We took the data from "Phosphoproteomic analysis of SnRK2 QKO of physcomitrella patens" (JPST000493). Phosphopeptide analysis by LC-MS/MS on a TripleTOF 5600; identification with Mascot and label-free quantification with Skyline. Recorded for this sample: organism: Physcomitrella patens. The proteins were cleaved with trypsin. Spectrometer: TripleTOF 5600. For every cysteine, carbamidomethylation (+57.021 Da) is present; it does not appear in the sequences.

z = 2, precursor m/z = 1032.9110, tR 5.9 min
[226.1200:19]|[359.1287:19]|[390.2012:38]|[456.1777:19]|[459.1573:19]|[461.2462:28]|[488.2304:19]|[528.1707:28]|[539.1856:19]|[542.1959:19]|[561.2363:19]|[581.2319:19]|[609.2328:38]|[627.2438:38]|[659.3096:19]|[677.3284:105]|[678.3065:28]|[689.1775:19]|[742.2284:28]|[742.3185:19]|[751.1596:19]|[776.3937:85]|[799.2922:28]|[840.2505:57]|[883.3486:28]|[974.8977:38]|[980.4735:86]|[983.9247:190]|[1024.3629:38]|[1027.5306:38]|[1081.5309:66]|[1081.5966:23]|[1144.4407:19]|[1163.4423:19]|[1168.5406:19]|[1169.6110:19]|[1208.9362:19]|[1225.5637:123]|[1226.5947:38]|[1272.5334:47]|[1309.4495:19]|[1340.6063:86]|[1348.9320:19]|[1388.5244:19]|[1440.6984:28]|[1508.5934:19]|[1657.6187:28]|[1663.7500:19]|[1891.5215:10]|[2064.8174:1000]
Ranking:
* GGGDDGS[Phospho]VDGSTGFVDTASQR - 0.90
Calculated mass: 2063.8069 Da
Error: +0.2 ppm
Observed mass: 2063.807 Da
Stretches of unproven order: G1-V8, G13-F14, D16-T17, A18-R21
Explained peaks:
461.2462	y4
677.3284	y6 +DT
776.3937	y7 +V
980.4735	y9 +GF
1081.5309	y10 +T
1168.5406	y11 +S
1225.5637	y12 +G
1340.6063	y13 +D
840.2505	b9
1388.5244	b15
659.3096	y6-H2O
528.1707	b7-H3PO4
627.2438	b8-H3PO4
799.2922	b10-H3PO4
1657.6187	b18-H2O
983.9247	prec-H3PO4(2+)
2064.8174	prec